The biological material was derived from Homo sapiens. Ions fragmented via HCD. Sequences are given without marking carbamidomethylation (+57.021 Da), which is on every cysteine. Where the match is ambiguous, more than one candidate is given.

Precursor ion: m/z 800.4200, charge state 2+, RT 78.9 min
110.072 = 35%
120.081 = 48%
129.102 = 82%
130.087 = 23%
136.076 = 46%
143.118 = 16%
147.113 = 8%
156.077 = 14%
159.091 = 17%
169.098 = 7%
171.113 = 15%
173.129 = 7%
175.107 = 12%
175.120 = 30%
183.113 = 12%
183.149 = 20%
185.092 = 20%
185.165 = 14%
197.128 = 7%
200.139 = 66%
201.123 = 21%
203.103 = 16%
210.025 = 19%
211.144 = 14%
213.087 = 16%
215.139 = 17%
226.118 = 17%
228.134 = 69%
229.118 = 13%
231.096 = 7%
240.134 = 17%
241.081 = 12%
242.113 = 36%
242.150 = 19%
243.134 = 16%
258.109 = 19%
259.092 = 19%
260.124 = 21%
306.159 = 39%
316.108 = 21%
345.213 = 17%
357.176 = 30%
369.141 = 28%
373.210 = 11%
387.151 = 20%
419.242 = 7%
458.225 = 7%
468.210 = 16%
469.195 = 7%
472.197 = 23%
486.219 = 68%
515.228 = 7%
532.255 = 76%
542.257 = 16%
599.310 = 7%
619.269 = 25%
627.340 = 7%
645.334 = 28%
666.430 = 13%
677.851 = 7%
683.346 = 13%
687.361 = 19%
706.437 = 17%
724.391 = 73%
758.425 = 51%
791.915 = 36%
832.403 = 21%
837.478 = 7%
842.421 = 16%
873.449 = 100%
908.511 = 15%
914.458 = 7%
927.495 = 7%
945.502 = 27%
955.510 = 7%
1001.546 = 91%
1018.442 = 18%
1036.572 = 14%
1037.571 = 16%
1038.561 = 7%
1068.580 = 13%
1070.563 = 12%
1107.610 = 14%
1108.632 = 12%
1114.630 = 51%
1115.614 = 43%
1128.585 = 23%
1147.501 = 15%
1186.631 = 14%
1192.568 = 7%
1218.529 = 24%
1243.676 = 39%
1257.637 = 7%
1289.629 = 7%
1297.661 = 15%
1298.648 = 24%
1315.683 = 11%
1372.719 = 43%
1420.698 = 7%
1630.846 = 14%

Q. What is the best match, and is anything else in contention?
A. NLEEIKDLLPEMR
Assignment confidence: 0.99

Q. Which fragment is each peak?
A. y(1) at 175.120; a(2) at 200.139; b(2) at 228.134; y(2) at 306.159; b(3) at 357.176; a(4) at 458.225; b(4)-H2O at 468.210; b(4)-NH3 at 469.195; b(4) at 486.219; y(4)-NH3 at 515.228; y(4) at 532.255; b(5) at 599.310; y(5)-H2O at 627.340; y(5) at 645.334; y(11)-H2O++ at 677.851; y(6) at 758.425; parent-NH3++ at 791.915; b(7) at 842.421; y(7) at 873.449; b(8) at 955.510; y(8) at 1001.546; b(9) at 1068.580; y(9) at 1114.630; y(10) at 1243.676; y(11) at 1372.719

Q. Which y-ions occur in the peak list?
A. y1, y2, y4, y5, y6, y7, y8, y9, y10 and y11.

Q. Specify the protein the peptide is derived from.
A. Ribonuclease T2 (RNASET2, O00584), residues 82 to 94.

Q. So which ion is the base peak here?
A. That peak, m/z 873.449, is y(7): the last 7 residues (DLLPEMR), charge 1+.